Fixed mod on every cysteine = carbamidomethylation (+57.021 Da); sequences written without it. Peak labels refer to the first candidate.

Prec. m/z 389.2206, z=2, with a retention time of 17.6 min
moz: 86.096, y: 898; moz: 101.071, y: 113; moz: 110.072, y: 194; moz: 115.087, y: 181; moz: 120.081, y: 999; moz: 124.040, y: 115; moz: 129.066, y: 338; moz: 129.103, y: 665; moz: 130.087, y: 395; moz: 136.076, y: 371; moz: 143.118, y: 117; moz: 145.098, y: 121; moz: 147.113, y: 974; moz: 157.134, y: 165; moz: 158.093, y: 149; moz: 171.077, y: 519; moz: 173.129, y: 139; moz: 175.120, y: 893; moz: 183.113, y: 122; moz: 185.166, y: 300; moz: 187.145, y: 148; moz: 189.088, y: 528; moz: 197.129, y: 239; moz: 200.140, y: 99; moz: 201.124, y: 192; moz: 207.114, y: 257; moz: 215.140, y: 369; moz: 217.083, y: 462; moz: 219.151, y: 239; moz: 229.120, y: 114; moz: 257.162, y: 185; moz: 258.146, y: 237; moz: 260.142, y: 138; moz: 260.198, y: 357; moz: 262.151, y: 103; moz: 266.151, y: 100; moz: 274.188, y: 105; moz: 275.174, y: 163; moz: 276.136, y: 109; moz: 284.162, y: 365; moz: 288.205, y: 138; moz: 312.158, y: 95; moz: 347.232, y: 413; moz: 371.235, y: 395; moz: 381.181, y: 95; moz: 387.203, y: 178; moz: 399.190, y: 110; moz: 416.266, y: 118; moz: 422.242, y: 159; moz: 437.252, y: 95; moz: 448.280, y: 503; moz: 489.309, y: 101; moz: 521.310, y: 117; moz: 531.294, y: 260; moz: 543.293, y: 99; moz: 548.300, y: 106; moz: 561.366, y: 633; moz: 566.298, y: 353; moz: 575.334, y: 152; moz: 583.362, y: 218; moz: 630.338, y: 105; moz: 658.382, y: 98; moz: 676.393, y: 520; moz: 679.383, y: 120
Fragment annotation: 147.113 [y1] | 260.198 [y2] | 347.232 [y3] | 448.280 [y4] | 561.366 [y5] | 676.393 [y6] | 217.083 [b2] | 129.103 [y1-H2O] | 130.087 [y1-NH3] | 658.382 [y6-H2O] | 312.158 [b3-H2O] | 189.088 [a2] | 86.096 [Imm-L/I]
Candidate: TDLTSLK - 99%
Modified residues: none; Monoisotopic mass: 776.4280 Da; Precursor mass error: -1.7 ppm; Share of listed intensity explained: 37%; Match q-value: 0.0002; Organism: Homo sapiens; Observed mass: 776.427 Da; Residues the ladder does not order: none

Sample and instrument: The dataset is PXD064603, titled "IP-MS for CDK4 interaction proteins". Biological source: Homo sapiens. HEK-293T cells transfected with Flag-CDK4 or Flag empty vector for 48 h, NP-40 lysis, Flag M2-agarose immunoprecipitation, SDS-PAGE, in-gel digestion; Orbitrap Fusion Lumos LC-MS/MS. Proteins were digested with trypsin. Fragmentation was carried out by HCD, with Orbitrap Fusion Lumos as the instrument.